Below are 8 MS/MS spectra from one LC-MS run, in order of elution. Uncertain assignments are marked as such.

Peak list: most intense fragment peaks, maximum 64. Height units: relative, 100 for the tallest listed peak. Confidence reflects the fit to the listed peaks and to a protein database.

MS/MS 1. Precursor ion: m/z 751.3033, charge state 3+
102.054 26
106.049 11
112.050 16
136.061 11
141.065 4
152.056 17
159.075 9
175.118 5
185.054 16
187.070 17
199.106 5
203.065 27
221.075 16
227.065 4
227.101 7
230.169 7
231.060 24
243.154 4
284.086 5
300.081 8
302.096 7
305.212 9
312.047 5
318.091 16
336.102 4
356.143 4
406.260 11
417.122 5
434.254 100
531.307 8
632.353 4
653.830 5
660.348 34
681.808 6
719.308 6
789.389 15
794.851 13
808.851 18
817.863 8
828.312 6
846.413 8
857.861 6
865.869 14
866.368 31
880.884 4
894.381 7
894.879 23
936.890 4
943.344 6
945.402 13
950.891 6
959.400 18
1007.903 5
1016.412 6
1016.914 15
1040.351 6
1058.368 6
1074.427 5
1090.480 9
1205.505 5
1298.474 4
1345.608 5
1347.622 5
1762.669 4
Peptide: [TMTpro]-EPEEGEDDRDS[Dehydrated]ANGEDDS
ID confidence: 80%
Lower-ranked matches: [TMTpro]-EPEEGEDDRD[Dehydrated]SANGEDDS (prob. 10%)
Peak identities (best match): 102.054 (Imm-E), 106.049 (y(1)), 141.065 (int(S[Dehydrated]A)), 159.075 (int(EG-28)), 185.054 (int(DS[Dehydrated])), 187.070 (int(EG)), 199.106 (int(PE-28)), 203.065 (y(2)-18), 221.075 (y(2)), 227.101 (int(PE)), 231.060 (int(DD)), 284.086 (int(GED-18)), 302.096 (int(GED)), 305.212 (tag ion), 318.091 (y(3)-18), 336.102 (y(3)), 356.143 (int(PEE)), 406.260 (a(1)), 417.122 (int(GEDD)), 434.254 (b(1)), 531.307 (b(2)), 632.353 (a(3)), 660.348 (b(3)), 789.389 (b(4)), 808.851 (b(12)^2), 846.413 (b(5)), 865.869 (b(13)^2), 894.381 (b(14)^2), 1007.903 (b(16)-17^2), 1016.412 (b(16)^2), 1090.480 (b(7)), 1205.505 (b(8))

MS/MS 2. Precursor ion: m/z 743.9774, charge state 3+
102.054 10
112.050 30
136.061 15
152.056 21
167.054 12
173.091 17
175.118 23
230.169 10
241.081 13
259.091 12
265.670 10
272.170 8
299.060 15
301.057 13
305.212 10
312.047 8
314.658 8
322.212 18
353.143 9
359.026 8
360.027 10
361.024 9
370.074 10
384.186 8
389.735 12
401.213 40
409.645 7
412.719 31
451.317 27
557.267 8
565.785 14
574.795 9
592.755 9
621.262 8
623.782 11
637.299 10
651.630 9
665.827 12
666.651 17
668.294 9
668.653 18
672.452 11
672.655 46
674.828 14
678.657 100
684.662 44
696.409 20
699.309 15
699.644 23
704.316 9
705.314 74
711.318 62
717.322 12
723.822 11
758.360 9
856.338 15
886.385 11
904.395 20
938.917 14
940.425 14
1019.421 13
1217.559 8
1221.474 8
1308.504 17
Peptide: [TMTpro]-RS[Phospho]LT[Phospho]SSDDAESSEPER
ID confidence: 98%
Peak identities: 102.054 (Imm-E), 175.118 (y(1)), 265.670 (b(2)-98^2), 305.212 (tag ion), 314.658 (b(2)^2), 322.212 (b(3)-98^2), 384.186 (y(3)-17), 401.213 (y(3)), 412.719 (b(4)-98^2), 557.267 (b(7)-98^2), 704.316 (y(6)), 711.318 (parent-98^3), 886.385 (y(8)-18), 904.395 (y(8)), 1019.421 (y(9)), 1221.474 (y(11)), 1308.504 (y(12))

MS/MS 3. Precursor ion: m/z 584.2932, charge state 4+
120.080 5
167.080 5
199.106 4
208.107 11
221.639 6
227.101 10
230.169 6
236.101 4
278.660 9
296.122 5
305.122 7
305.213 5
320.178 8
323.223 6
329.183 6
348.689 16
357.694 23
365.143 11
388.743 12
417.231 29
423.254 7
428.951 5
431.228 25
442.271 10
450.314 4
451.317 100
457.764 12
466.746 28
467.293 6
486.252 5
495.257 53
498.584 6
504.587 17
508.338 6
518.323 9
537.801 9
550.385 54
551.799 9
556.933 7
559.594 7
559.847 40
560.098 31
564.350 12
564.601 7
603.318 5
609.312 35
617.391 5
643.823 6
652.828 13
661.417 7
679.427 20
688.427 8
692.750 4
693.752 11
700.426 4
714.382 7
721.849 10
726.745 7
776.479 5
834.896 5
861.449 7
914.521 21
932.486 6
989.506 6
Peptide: [TMTpro]-HGGTGFAGIDSSS[Phospho]PEVK[TMTpro]
ID confidence: 95%
Peak identities: 120.080 (Imm-F), 199.106 (int(PE-28)), 221.639 (b(1)^2), 227.101 (int(PE)), 278.660 (b(3)^2), 305.213 (tag ion), 320.178 (b(4)-18^2), 329.183 (b(4)^2), 348.689 (b(5)-18^2), 357.694 (b(5)^2), 388.743 (y(4)^2), 423.254 (y(5)-98^2), 431.228 (b(6)^2), 442.271 (b(1)), 451.317 (y(1)), 466.746 (b(7)^2), 486.252 (b(8)-18^2), 495.257 (b(8)^2), 550.385 (y(2)), 551.799 (b(9)^2), 609.312 (b(10)^2), 643.823 (b(11)-18^2), 652.828 (b(11)^2), 661.417 (y(3)-18), 679.427 (y(3)), 714.382 (b(5)), 776.479 (y(4)), 861.449 (b(6)), 932.486 (b(7)), 989.506 (b(8))

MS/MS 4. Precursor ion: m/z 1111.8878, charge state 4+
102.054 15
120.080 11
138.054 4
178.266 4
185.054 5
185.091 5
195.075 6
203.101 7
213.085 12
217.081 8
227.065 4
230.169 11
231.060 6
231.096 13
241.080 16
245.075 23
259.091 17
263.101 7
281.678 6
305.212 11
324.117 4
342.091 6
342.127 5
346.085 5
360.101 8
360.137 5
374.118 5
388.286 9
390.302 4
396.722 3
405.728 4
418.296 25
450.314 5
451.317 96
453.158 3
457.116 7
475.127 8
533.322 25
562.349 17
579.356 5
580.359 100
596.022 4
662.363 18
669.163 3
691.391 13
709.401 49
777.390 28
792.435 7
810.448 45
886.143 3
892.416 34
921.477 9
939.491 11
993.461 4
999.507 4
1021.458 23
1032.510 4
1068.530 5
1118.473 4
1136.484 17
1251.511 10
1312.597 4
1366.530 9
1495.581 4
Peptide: [TMTpro]-LDEDDEDDDEDDEDDEDDDDDDFDEEET[Phospho]EEK[TMTpro] as its M+2 isotope
ID confidence: 90%
Peak identities: 102.054 (Imm-E), 120.080 (Imm-F), 217.081 (int(DE-28)), 227.065 (int(DE-18)), 231.060 (int(DD)), 231.096 (int(EE-28)), 241.080 (int(EE-18)), 245.075 (int(DE)), 259.091 (int(EE)), 263.101 (int(DF)), 281.678 (y(2)-18^2), 305.212 (tag ion), 342.091 (int(DED-18)), 346.085 (int(DDD)), 360.101 (int(DED)), 374.118 (int(DEE)), 390.302 (a(1)), 396.722 (y(4)-98^2), 418.296 (b(1)), 451.317 (y(1)), 475.127 (int(DEDD)), 533.322 (b(2)), 562.349 (y(2)-18), 580.359 (y(2)), 662.363 (b(3)), 691.391 (y(3)-18), 709.401 (y(3)), 777.390 (b(4)), 792.435 (y(4)-98), 892.416 (b(5)), 921.477 (y(5)-98), 993.461 (a(6)), 1021.458 (b(6)), 1118.473 (b(7)-18), 1136.484 (b(7)), 1251.511 (b(8)), 1366.530 (b(9)), 1495.581 (b(10))

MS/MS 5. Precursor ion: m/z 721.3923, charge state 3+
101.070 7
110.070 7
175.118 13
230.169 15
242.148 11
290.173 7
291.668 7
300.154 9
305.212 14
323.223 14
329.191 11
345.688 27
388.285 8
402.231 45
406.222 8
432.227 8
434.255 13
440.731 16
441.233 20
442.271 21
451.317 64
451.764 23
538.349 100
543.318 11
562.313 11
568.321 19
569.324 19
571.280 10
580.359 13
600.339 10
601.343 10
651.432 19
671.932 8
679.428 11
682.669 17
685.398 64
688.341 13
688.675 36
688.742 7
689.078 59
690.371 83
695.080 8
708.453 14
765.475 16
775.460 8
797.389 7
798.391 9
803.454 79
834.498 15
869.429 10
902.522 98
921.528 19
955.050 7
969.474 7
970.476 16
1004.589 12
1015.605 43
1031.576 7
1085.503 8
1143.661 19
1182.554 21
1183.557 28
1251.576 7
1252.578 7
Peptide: [TMTpro]-EQQIVIQSS[Phospho]GGLSK[TMTpro]
ID confidence: 85%
Lower-ranked matches: [TMTpro]-EQQIVIQS[Phospho]SGGLSK[TMTpro] (prob. 10%)
Peak identities (best match): 101.070 (Imm-Q), 242.148 (int(QI)), 305.212 (tag ion), 434.255 (b(1)), 451.317 (y(1)), 538.349 (y(2)), 562.313 (b(2)), 651.432 (y(3)), 690.371 (b(3)), 708.453 (y(4)), 765.475 (y(5)), 775.460 (a(4)), 803.454 (b(4)), 834.498 (y(6)-98), 902.522 (b(5)), 921.528 (y(7)-98), 1015.605 (b(6)), 1143.661 (b(7))

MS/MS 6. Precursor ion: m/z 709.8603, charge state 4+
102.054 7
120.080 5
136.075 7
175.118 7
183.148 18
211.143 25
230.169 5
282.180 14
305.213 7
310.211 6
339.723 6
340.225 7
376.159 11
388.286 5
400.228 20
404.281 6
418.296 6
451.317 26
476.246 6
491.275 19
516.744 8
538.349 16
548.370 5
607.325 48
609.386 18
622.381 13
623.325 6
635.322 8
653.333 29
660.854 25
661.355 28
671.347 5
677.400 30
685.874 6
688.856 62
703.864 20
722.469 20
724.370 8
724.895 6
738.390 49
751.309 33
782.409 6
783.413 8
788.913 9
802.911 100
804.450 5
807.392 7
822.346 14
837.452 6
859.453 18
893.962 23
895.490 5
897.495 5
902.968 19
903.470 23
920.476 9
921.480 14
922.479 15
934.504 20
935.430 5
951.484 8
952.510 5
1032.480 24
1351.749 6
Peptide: [TMTpro]-ADGPRPSLDYVELSPLAPSS[Phospho]PQR
ID confidence: 90%
Lower-ranked matches: [TMTpro]-ADGPRPSLDYVELSPLAPS[Phospho]SPQR (prob. 10%)
Peak identities (best match): 102.054 (Imm-E), 136.075 (Imm-Y), 175.118 (y(1)), 183.148 (int(PL-28)), 211.143 (int(PL)), 282.180 (int(PLA)), 305.213 (tag ion), 376.159 (y(6)^2), 400.228 (y(3)), 491.275 (b(2)), 516.744 (y(9)^2), 607.325 (b(9)^2), 653.333 (y(6)-98), 688.856 (b(10)^2), 724.370 (y(7)-98), 738.390 (b(11)^2), 751.309 (y(6)), 802.911 (b(12)^2), 822.346 (y(7)), 837.452 (y(8)-98), 859.453 (b(13)^2), 893.962 (b(14)-18^2), 902.968 (b(14)^2), 903.470 (b(14)^2+i), 934.504 (y(9)-98), 935.430 (y(8)), 1032.480 (y(9))

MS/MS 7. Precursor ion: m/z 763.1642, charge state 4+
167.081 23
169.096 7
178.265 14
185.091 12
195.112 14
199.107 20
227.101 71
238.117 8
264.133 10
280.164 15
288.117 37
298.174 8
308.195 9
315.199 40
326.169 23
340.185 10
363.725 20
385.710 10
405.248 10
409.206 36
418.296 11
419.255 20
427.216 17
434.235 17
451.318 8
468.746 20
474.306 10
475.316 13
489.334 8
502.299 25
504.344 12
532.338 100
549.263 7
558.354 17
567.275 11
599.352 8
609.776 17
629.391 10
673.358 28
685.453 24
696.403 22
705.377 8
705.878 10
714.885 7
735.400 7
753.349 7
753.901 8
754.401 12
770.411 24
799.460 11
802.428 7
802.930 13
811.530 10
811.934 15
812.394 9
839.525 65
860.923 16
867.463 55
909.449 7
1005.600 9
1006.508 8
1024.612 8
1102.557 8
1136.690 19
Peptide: [TMTpro]-NLPPLPSLPPPPPPLPSS[Phospho]PPPTSVNR
ID confidence: 85%
Lower-ranked matches: another sequence or form (prob. 15%)
Peak identities: 280.164 (int(LPS-18)), 298.174 (int(LPS)), 308.195 (int(LPP)), 385.710 (y(7)^2), 405.248 (int(PPLP)), 419.255 (b(1)), 434.235 (y(8)^2), 468.746 (y(9)-98^2), 502.299 (int(PPPPL)), 504.344 (a(2)), 532.338 (b(2)), 599.352 (int(PPPPPL)), 609.776 (y(11)^2), 629.391 (b(3)), 673.358 (y(6)), 770.411 (y(7)), 811.530 (a(5)), 839.525 (b(5)), 867.463 (y(8)), 1005.600 (b(7)-18), 1136.690 (b(8))

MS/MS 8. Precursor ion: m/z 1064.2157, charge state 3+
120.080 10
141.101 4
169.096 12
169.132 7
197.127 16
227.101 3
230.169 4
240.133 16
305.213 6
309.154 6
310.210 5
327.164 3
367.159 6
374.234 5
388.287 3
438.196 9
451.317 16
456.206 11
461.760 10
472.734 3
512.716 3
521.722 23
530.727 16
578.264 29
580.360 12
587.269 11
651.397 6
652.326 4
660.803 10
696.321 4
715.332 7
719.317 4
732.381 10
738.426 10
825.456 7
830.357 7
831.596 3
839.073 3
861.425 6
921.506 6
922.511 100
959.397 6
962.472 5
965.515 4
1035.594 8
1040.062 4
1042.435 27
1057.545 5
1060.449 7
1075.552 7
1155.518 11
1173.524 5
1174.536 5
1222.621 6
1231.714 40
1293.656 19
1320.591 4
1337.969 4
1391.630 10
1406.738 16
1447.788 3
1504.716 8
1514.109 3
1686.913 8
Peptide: [TMTpro]-S[Phospho]GSVDETLFALPAASEPVIPSSAEK[TMTpro]
ID confidence: 85%
Lower-ranked matches: [TMTpro]-SGS[Phospho]VDETLFALPAASEPVIPSSAEK[TMTpro] (prob. 10%)
Peak identities (best match): 120.080 (Imm-F), 141.101 (int(PA-28)), 169.096 (int(PA)), 169.132 (int(PV-28)), 197.127 (int(PV)), 227.101 (int(EP)), 240.133 (int(PAA)), 305.213 (tag ion), 310.210 (int(PVI)), 327.164 (int(PAAS)), 451.317 (y(1)), 456.206 (int(PAASE)), 461.760 (y(6)^2), 580.360 (y(2)), 651.397 (y(3)), 715.332 (b(4)), 732.381 (b(5)-98), 738.426 (y(4)), 825.456 (y(5)), 830.357 (b(5)), 861.425 (b(6)-98), 922.511 (y(6)), 959.397 (b(6)), 962.472 (b(7)-98), 1035.594 (y(7)), 1042.435 (b(7)-18), 1060.449 (b(7)), 1075.552 (b(8)-98), 1155.518 (b(8)-18), 1173.524 (b(8)), 1174.536 (b(8)+i), 1222.621 (b(9)-98), 1231.714 (y(9)), 1293.656 (b(10)-98), 1320.591 (b(9)), 1391.630 (b(10)), 1406.738 (b(11)-98), 1447.788 (y(11)), 1504.716 (b(11)), 1686.913 (y(14))

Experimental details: Experimental condition: fraction: 1. Protease used: trypsin. Ions fragmented via HCD.